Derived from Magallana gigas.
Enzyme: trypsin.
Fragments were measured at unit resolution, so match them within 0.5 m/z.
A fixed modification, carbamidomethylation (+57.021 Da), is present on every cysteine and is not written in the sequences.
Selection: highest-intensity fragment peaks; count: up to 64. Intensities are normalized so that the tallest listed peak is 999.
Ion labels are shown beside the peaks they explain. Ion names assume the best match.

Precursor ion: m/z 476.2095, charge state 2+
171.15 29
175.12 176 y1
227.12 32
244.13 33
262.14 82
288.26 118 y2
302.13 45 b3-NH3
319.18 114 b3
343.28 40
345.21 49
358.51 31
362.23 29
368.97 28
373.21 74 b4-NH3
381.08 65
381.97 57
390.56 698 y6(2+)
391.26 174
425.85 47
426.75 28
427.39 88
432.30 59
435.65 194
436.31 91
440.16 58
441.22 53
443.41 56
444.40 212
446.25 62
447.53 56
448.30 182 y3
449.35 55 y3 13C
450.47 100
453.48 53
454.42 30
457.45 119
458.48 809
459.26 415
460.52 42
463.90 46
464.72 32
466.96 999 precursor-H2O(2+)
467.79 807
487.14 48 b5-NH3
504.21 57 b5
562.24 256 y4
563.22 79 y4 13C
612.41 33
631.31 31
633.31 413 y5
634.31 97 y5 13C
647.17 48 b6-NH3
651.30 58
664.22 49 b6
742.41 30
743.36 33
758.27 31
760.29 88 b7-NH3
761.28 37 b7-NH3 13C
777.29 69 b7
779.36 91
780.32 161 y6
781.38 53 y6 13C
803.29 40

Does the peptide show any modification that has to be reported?
Affirmative: oxidation on M3.

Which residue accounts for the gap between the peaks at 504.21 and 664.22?
The spacing of 160.01 matches cysteine (C) with carbamidomethylation, whose residue mass is 160.03.

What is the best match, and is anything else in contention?
- GNM[Oxidation]ANCIR | 99%

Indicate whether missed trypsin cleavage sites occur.
There are none.